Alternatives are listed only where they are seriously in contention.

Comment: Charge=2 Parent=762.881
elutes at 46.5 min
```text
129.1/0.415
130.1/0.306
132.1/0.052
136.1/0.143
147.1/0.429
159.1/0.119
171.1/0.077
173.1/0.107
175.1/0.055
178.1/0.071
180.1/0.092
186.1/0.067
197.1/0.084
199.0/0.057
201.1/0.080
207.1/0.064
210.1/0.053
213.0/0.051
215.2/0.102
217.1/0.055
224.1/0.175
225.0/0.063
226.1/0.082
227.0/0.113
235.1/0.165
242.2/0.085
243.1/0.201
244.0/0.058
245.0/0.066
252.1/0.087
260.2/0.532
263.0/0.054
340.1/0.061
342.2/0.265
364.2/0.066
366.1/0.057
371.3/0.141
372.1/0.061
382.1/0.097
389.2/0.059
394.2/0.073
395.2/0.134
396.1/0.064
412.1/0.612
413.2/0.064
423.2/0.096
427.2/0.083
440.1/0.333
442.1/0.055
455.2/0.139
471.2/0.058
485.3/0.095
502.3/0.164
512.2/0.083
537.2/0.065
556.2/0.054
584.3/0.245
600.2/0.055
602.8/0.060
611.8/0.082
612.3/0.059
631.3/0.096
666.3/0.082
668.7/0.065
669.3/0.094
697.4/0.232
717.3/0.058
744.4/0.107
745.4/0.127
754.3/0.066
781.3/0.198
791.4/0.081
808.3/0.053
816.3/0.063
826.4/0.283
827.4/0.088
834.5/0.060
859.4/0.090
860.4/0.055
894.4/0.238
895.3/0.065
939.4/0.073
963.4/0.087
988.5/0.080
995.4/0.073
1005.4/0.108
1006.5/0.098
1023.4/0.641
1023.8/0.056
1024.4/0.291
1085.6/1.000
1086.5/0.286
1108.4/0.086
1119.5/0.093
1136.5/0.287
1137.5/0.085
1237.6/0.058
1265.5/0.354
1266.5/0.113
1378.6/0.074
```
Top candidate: STNHPEDLELELK
Assignment confidence: high, 99%
Modifications: none
Chemical formula: C65H105N17O25
Cleavages seen: 10 of 12
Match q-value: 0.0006
Observed mass: 1523.747 Da
Peptide ends: one end was not made by the enzyme
Order not fixed by the main ion series: S1-N3
Peak assignments: y1-H2O = 129.1 | y1 = 147.1 | b2-H2O = 171.1 | y2-H2O = 242.2 | y2-NH3 = 243.1 | y2 = 260.2 | y3-H2O = 371.3 | y3 = 389.2 | a4 = 412.1 | b4-NH3 = 423.2 | b4 = 440.1 | y4-NH3 = 485.3 | y4 = 502.3 | b9 2+ = 512.2 | b5 = 537.2 | y10 2+ = 611.8 | y5 = 631.3 | b6 = 666.3 | y6 = 744.4 | b7 = 781.3 | y7 = 859.4 | y7 M+1 = 860.4 | b8 = 894.4 | b8 M+1 = 895.3 | y8 = 988.5 | a9 = 995.4 | b9-H2O = 1005.4 | b9 = 1023.4 | y9 = 1085.6 | y9 M+1 = 1086.5 | b10-NH3 = 1119.5 | b10 = 1136.5 | b10 M+1 = 1137.5 | a11 = 1237.6 | b11 = 1265.5 | b11 M+1 = 1266.5 | b12 = 1378.6

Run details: The protease here was trypsin. Dissociation method: HCD. Fragment m/z values are accurate only to about 0.5.